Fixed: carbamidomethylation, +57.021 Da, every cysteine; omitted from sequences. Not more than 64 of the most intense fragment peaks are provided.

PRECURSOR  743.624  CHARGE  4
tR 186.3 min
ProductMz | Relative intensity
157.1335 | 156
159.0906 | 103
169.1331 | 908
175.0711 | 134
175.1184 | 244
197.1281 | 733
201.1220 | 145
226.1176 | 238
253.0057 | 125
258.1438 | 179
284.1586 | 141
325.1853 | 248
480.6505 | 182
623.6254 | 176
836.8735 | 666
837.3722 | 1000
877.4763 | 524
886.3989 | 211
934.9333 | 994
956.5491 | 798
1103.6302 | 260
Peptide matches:
#1 VKPQVYAGLFPVSSDDFEDFRDALQK (confidence 60%)
What each peak is: 837.3722 -> y14 2+ 13C | 934.9333 -> y16 2+ | 169.1331 -> internal PV-CO | 956.5491 -> b9 | 197.1281 -> internal PV | 836.8735 -> y14 2+ | 877.4763 -> y7 | 1103.6302 -> b10 | 325.1853 -> internal PQV | 226.1176 -> internal PQ | 886.3989 -> y15 2+ | 258.1438 -> y2-NH3 | 623.6254 -> y16 3+ | 284.1586 -> internal PVS | 175.0711 -> internal SS

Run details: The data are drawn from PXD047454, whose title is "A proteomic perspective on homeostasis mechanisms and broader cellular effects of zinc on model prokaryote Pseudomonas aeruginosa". The sample originates from Pseudomonas aeruginosa PAO1. Sample conditions: material: cells; medium: M9 minimal medium; time: 16 h (mid-log phase). Digestion: trypsin. The measurements were made on Q Exactive.